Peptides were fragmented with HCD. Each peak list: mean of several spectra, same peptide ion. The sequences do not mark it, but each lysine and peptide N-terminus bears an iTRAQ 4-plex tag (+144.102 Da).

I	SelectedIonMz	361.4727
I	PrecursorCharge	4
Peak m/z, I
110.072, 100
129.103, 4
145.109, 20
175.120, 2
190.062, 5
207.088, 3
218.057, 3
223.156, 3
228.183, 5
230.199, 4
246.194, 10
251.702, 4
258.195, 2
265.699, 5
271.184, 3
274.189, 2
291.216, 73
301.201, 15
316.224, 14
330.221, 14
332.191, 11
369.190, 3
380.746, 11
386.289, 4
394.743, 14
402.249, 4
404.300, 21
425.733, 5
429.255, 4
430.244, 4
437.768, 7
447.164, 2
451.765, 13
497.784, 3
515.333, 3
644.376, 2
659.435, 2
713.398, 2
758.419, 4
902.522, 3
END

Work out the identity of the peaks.
110.072: Imm-H, 145.109: whole tag, 230.199: a1, 258.195: b1, 265.699: b2 2+, 271.184: y3 2+, 274.189: y1-NH3, 291.216: y1, 330.221: b3 2+, 386.289: y2-H2O, 394.743: b4 2+, 402.249: int(KE), 404.300: y2, 451.765: b5 2+, 659.435: b3, 902.522: b5

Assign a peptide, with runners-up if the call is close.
{"LKEENHIK": "secure"}

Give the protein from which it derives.
Merozoite surface protein 1 (MSP1, Q8I0U8), residues 891 to 898.